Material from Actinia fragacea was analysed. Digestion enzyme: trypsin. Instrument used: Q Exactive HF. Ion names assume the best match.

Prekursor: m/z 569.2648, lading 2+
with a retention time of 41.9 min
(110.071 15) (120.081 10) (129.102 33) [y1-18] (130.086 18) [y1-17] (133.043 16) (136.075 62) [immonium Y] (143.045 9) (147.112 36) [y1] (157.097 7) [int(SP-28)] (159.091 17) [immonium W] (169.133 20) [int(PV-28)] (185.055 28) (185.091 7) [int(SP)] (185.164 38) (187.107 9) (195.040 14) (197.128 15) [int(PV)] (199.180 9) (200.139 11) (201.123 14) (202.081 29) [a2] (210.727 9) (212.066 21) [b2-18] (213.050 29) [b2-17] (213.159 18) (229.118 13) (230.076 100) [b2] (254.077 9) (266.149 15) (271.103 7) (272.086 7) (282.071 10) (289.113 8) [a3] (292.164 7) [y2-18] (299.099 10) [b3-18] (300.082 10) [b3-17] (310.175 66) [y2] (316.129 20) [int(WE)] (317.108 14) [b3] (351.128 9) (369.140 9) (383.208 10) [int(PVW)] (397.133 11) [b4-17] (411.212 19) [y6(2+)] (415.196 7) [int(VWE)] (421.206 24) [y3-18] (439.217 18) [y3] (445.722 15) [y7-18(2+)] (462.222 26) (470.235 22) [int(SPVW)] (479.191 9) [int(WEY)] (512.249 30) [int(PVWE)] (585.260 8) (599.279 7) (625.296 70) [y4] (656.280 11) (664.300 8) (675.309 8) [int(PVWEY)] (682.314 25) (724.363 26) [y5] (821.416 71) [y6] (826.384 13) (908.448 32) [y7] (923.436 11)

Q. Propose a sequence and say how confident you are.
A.
1. DNSPVWEYK, 99%

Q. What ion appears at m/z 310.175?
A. m/z 310.175 is due to y2, that is, the last 2 residues (YK), charge 1+.

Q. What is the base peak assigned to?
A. The ion at m/z 230.076 is b2, corresponding to the first 2 residues (DN), charge 1+.